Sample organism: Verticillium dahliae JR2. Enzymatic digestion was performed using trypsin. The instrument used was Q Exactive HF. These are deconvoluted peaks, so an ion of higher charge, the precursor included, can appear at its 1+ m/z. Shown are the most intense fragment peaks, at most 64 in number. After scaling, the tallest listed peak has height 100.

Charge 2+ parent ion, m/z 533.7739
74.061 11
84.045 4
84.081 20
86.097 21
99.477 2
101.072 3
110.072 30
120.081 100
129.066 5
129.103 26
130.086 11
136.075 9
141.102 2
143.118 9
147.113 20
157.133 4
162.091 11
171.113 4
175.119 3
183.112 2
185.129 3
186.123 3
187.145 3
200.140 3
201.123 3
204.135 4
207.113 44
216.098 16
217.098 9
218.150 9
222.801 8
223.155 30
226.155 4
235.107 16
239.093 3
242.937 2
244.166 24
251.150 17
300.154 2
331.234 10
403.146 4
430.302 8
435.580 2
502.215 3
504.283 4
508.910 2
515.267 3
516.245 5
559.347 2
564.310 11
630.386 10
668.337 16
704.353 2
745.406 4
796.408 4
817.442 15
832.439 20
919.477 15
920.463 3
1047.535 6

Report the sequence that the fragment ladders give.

The neutral mass of the precursor (m/z 533.7739, 2+) is 1065.533 Da.

In the y series, reading runs from the C-terminus and begins at water plus a proton (19.018):
y1 147.113: +128.095 = K
y2 218.150: +71.037 = A
y3 331.234: +113.084 = L/I
y4 430.302: +99.068 = V
y5 559.347: +129.045 = E
y6 630.386: +71.039 = A
y7 745.406: +115.020 = D
y8 832.439: +87.033 = S
y9 919.477: +87.038 = S
Subtracting the last y ion from MH+: 147.06 = F

We match the spectrum to FSSDAEVIAK, calculated mass 1065.534 Da. Note that the steps do not separate L from I.

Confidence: 99%
Fragment annotation:
imm(F)	120.081
a2	207.113
y1-18	129.103
imm(L/I)	86.097
y1	147.113
imm(K-17)	84.081
y8	832.439
b2	235.107
y9	919.477
y1-17	130.086
y6	630.386
y3	331.234
y2	218.150
b2-18	217.098
y4	430.302
y7	745.406
int. IA-28	157.133
int. SDAE	403.146
imm(E-18)	84.045
y2-18	200.140
y2-17	201.123
int. IA	185.129
int. AEV	300.154
y5	559.347